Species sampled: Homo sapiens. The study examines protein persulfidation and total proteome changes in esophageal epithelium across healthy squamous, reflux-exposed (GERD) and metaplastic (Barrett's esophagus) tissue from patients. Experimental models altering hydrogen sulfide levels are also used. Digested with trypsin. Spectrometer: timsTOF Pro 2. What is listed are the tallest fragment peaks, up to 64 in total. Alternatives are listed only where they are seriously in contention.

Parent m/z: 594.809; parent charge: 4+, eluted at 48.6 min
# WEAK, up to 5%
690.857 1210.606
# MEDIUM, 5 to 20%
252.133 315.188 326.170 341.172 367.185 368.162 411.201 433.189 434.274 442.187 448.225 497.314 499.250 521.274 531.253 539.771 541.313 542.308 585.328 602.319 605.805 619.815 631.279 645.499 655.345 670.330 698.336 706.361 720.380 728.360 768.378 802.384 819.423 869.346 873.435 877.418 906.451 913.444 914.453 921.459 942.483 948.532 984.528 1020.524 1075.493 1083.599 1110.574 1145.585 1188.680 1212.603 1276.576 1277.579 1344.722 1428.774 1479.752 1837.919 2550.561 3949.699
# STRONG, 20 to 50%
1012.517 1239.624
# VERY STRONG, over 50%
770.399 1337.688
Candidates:
1. RM[Oxidation]EPPASKVPEVPTAPATDAAPK (0.90)
Share of listed intensity explained: 40%
Bond coverage: 10 of 22
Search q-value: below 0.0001
Protein: Septin-9 (SEPTIN9, Q9UHD8)
Residues: 164-186
Species: Homo sapiens
Matched peaks: int. VPE 326.17, b3 433.19, b8-H2O 2+ 448.23, y6 602.32, b11 2+ 619.82, y7-H2O 655.35, a6 670.33, b6 698.34, y8 770.40, b8 913.44, y10 942.48, b9-CH4SO 948.53, a9 984.53, b9 1012.52, y22 2+ 1110.57, b12 1337.69